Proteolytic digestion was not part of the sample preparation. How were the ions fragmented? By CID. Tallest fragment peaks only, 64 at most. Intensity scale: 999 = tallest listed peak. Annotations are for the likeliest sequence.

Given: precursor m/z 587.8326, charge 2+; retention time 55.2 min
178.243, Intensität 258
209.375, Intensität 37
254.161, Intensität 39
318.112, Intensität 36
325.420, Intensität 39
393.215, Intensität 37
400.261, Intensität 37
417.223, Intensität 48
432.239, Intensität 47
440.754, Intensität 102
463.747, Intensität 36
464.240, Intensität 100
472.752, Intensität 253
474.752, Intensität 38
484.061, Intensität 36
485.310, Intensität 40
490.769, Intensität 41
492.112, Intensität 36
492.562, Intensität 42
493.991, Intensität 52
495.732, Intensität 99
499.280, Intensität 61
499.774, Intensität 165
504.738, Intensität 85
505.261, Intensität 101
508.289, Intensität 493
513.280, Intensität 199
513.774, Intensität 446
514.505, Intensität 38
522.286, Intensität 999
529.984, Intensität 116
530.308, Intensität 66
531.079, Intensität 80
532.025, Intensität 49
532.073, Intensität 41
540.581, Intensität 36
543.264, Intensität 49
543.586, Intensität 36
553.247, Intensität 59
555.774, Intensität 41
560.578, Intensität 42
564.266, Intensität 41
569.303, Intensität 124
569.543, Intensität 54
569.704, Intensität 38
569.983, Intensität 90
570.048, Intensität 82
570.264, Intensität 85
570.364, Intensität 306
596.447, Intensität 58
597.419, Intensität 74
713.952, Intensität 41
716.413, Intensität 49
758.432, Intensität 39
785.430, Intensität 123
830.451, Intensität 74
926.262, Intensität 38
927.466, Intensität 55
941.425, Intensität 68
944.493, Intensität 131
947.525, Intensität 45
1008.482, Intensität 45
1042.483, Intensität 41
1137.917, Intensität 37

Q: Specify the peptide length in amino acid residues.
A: Residues: 10.

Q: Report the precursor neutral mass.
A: Applying (m/z − 1.00728) × 2 yields 1173.651 Da.

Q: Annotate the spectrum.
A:
mz,ion
417.22,b3
463.75,b8-H2O^2
464.24,b8-NH3^2
472.75,b8^2
513.28,b4-NH3
513.77,b9-NH3^2
522.29,b9^2
530.31,b4
716.41,b6
758.43,y7
830.45,b7
927.47,b8-NH3
944.49,b8

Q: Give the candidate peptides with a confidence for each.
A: YPRISVNNVL
Reliability: 99%

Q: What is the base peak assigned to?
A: The peak at m/z 522.286 is assigned to b9^2, which represents the first 9 residues (YPRISVNNV), charge 2+.

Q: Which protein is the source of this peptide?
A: Cathepsin D (CTSD, P07339), residues 203 to 212.

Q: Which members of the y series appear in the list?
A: y7.